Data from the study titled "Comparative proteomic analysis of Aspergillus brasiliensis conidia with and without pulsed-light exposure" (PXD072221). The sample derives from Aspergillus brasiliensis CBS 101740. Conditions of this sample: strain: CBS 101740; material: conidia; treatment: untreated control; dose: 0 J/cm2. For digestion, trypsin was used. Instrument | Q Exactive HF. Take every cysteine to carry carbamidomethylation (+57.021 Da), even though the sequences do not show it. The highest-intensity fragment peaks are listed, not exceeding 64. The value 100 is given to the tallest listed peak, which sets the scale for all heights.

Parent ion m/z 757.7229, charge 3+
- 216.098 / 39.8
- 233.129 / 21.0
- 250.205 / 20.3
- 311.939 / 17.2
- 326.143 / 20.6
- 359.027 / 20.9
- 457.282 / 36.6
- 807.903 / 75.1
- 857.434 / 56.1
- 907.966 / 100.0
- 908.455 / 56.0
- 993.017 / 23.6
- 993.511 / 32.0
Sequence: TGGAGLTVGGLEDDDGLLTTRPR, probability 90%
Chemical formula: C94H159N29O36 | Error: -1.5 ppm | Intensity explained: 74% | Bonds covered: 6 of 22 | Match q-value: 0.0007 | Protein: Leo1-like protein (ASPBRDRAFT_175100, A0A1L9UQV9)
What each peak is: y8++ at 457.28 | y15++ at 807.90 | y16++ at 857.43 | y17++ at 907.97 | y19++ at 993.02 | b3 at 216.10 | b5-H2O at 326.14 | y19++ isotope at 993.51